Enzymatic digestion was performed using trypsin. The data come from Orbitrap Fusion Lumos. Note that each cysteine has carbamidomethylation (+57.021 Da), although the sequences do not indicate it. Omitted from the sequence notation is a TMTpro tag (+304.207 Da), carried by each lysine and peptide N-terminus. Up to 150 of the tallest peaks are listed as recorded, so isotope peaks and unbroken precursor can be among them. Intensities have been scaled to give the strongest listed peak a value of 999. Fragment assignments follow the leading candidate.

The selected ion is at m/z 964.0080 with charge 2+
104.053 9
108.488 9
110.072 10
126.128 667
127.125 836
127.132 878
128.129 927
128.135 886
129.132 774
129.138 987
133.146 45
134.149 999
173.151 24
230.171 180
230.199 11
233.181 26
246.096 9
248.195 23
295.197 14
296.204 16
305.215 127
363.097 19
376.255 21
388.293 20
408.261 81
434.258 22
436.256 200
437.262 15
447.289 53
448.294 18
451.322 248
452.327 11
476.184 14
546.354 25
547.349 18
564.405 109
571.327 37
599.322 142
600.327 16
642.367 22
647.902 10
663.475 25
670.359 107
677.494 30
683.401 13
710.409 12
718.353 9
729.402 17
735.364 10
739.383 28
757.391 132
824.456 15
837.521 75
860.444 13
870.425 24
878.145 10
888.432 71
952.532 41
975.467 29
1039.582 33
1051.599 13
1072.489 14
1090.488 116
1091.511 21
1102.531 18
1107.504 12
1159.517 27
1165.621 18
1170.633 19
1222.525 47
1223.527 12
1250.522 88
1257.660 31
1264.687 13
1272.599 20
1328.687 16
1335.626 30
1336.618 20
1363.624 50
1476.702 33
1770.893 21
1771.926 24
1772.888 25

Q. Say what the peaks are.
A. 451.322 is y(1) +K, 564.405 is y(2) +I, 677.494 is y(3) +L, 837.521 is y(4) +C, 1039.582 is y(6) +SD, 1170.633 is y(7) +M, 1257.660 is y(8) +S, 1328.687 is y(9) +A, 436.256 is b(1) +M, 599.322 is b(2) +Y, 670.359 is b(3) +A, 757.391 is b(4) +S, 888.432 is b(5) +M, 975.467 is b(6) +S, 1090.488 is b(7) +D, 1250.522 is b(8) +C, 1363.624 is b(9) +L, 1476.702 is b(10) +I, 739.383 is b(4)-H2O, 870.425 is b(5)-H2O, 1072.489 is b(7)-H2O, 408.261 is a(1), 571.327 is a(2), 642.367 is a(3), 1222.525 is a(8), 363.097 is internal SDC, 476.184 is internal SDCL, 104.053 is imm. M, 305.215 is intact tag, 126.128 is reporter, 127.125 is reporter, 127.132 is reporter, 128.129 is reporter, 128.135 is reporter, 129.132 is reporter, 129.138 is reporter, 133.146 is reporter, 134.149 is reporter, 437.262 is b(1) 13C, 452.327 is y(1) 13C, 600.327 is b(2) 13C, 1223.527 is a(8) 13C

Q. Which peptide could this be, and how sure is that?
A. MYASMSDCLIK
Probability: 99%
Could also be: none